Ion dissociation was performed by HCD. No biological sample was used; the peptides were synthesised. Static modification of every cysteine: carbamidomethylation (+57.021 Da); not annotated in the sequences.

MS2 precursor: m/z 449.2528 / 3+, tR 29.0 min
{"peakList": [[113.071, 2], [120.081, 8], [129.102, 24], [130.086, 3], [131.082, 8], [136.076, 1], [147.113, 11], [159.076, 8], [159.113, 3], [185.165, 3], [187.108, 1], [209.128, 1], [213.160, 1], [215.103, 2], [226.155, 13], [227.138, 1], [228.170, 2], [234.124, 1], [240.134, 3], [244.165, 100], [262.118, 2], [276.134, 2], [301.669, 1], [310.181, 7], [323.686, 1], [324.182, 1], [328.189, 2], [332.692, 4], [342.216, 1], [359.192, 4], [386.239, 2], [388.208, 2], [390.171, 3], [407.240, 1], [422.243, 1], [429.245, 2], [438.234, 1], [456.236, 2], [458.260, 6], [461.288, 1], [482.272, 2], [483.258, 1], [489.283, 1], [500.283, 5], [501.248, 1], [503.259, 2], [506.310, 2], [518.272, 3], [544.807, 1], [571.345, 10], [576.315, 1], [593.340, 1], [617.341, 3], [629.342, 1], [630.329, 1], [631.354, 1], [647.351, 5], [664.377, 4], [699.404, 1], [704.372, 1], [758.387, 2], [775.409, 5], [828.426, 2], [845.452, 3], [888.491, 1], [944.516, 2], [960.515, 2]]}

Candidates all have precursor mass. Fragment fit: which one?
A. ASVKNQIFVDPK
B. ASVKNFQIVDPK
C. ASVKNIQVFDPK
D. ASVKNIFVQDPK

The peptide is ASVKNFQIVDPK (B). The b and y ion matches total 10 for A, 16 for B, 8 for C and 8 for D.

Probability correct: 0.99
Ion assignments:
ion	m/z
immonium F	120.081
y_1-18	129.102
y_1-17	130.086
a_2	131.082
y_1	147.113
b_2	159.076
internal SV-28	159.113
internal IV-28	185.165
internal SV	187.108
internal IV	213.160
internal VD	215.103
y_2-18	226.155
y_2-17	227.138
internal VK	228.170
internal NF-28	234.124
b_3-18	240.134
y_2	244.165
internal NF	262.118
internal FQ	276.134
b_6^2	324.182
internal IVD	328.189
internal VKN	342.216
y_3	359.192
b_4	386.239
b_7^2	388.208
internal SVKN	429.245
y_4	458.260
b_5-18	482.272
b_5-17	483.258
internal VKNF	489.283
b_5	500.283
internal NFQI	503.259
internal KNFQ	518.272
y_9^2	544.807
y_5	571.345
b_6-18	629.342
b_6-17	630.329
b_6	647.351
y_6	699.404
b_7-17	758.387
b_7	775.409
b_8	888.491
y_8	960.515